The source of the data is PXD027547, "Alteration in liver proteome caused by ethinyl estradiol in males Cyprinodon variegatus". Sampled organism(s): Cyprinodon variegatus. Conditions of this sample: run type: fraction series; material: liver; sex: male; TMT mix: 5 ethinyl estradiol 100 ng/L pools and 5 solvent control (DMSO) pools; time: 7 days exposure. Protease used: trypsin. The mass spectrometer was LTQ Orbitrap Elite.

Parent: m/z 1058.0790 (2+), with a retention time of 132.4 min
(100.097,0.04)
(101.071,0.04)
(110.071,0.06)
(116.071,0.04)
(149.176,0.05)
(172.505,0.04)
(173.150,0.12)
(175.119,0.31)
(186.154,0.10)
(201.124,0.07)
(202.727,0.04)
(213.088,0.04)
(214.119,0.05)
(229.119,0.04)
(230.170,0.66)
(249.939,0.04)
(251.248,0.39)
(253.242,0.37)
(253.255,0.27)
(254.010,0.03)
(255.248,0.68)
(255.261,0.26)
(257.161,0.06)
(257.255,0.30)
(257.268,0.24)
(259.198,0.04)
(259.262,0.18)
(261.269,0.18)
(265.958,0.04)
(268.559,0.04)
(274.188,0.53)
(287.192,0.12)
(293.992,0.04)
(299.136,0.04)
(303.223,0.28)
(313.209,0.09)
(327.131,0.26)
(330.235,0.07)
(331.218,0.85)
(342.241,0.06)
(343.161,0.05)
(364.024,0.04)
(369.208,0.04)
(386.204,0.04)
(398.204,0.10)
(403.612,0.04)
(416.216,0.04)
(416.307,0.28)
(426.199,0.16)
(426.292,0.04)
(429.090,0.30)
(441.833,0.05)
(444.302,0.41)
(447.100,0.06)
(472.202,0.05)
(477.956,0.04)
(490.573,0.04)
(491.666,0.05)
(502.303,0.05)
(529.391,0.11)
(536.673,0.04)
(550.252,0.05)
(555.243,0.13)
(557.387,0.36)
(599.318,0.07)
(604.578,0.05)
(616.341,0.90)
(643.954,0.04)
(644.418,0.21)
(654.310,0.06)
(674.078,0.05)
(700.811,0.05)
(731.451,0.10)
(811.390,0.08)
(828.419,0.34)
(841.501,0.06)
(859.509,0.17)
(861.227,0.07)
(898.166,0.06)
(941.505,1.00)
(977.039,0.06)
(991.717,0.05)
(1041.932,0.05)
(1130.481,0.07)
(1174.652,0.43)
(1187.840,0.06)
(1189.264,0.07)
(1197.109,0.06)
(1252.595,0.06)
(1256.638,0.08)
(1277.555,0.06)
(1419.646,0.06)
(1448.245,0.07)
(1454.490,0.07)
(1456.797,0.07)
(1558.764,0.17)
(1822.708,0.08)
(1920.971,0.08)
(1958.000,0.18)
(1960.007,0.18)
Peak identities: y1 175.119 | y2 274.188 | y4 502.303 | y5 616.341 | y7 828.419 | y8 941.505 | y11 1256.638 | y14 1558.764 | b1 331.218 | b2 444.302 | b3 557.387 | b4 644.418 | b5 731.451 | b6 859.509 | b9 1174.652 | y2-NH3 257.161 | y3-NH3 386.204 | y5-NH3 599.318 | y7-NH3 811.390 | b2-H2O 426.292 | b6-H2O 841.501 | a1 303.223 | a2 416.307 | a3 529.391 | internal-LS 201.124 | internal-PD 213.088 | internal-NV 214.119 | internal-DL 229.119 | internal-PDN 327.131 | internal-NVE 343.161 | internal-LSSQ 416.216 | internal-PDNV 426.199 | internal-PDNVE 555.243 | internal-PDNVEV 654.310 | immonium Q 101.071 | whole tag 230.170
Rank 1: [+229.1629]-TILSSQTVDLPDNVEVR [99%]
Modifications: a TMT 6/10/11-plex tag on the N-terminus | Formula: C88[13C]4H156N23[15N]O32 | Calculated monoisotopic mass: 2114.1422 Da | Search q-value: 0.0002 | Measured neutral mass: 2114.143 Da | Residues the ladder does not order: T7-D9, P11-D12, V14-E15